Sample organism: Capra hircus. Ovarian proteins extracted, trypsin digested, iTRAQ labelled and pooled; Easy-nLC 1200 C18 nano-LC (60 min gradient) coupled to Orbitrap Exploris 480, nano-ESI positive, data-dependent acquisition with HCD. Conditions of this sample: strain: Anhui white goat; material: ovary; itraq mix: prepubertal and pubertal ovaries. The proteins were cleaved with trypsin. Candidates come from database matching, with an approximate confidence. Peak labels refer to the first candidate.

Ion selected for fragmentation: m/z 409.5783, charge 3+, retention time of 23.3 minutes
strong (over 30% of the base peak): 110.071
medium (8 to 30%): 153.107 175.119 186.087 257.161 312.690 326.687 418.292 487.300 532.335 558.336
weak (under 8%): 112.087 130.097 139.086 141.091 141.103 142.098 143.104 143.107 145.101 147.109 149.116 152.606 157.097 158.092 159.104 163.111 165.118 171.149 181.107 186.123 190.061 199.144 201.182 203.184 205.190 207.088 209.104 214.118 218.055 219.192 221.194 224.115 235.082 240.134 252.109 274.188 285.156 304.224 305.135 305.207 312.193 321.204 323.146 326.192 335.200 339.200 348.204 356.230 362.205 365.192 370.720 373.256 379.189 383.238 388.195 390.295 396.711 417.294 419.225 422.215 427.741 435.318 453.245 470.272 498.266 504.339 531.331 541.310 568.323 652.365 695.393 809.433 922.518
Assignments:
imm. H: 110.071
imm. R-17: 112.087
y1-17: 158.092
internal VV-28: 171.149
y1: 175.119
internal HA-28: 181.107
internal AN: 186.087
internal NV-28: 186.123
internal VV: 199.144
internal HA: 209.104
internal NV: 214.118
internal NH-28: 224.115
internal NH: 252.109
y2-17: 257.161
y2: 274.188
internal ANV: 285.156
internal NHA: 323.146
b3-18(2+): 326.192
b3-17(2+): 326.687
b3(2+): 335.200
y6(2+): 348.204
y3-17: 356.230
b4-17(2+): 362.205
b4(2+): 370.720
y3: 373.256
a1: 390.295
y7-17(2+): 396.711
b1: 418.292
b5-17(2+): 419.225
internal HANV: 422.215
b5(2+): 427.741
y4-17: 470.272
y4: 487.300
a2: 504.339
b2: 532.335
y5-17: 541.310
y5: 558.336
b3-17: 652.365
y6: 695.393
y7: 809.433
Ranking:
  [iTRAQ8plex]-LNHANVVR (99%)
Mods: an iTRAQ 8-plex tag on the N-terminus; Formula: C46[13C]7H91N18[15N]O14; Precursor error: -5.5 ppm; Intensity explained: 73%; Bond coverage: 7 of 7; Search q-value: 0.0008; Neutral mass: 1225.713 Da; Order not fixed by the main ion series: none